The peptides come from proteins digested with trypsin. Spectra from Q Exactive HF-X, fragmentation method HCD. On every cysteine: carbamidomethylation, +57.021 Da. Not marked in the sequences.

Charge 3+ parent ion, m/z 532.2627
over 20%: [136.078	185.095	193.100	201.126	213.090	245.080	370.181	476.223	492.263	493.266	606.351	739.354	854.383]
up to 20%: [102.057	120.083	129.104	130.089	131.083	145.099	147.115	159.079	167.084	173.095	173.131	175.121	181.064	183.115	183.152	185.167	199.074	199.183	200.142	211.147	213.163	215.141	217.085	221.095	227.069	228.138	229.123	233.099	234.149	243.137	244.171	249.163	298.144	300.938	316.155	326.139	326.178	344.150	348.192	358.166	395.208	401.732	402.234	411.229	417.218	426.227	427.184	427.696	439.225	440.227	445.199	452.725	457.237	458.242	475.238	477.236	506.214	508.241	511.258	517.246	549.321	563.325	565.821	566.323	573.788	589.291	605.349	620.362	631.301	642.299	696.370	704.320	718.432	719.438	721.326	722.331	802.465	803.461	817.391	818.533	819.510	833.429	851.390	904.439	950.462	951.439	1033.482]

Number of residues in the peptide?
The peptide is 13 residues long.

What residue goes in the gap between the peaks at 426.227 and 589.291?
The residue mass of tyrosine (Y) is 163.063, which matches the gap of 163.064.

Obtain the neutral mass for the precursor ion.
The calculation (m/z − 1.00728) × 3 returns 1593.766 Da.

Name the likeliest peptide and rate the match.
GYIDIESIDYNHR, confident

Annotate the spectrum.
102.057 is imm E; 136.078 is imm Y; 175.121 is y1; 193.100 is a2; 221.095 is b2; 344.150 is y5-17^2+; 426.227 is y3; 452.725 is y7^2+; 508.241 is y8-18^2+; 517.246 is y8^2+; 573.788 is y9^2+; 589.291 is y4; 631.301 is y10^2+; 704.320 is y5; 904.439 is y7; 1033.482 is y8
Probable second peptide in the scan: EDVLLPGYR [z=2] - 245.080 is b2; 395.208 is y3; 457.237 is b4; 492.263 is y4; 605.349 is y5; 718.432 is y6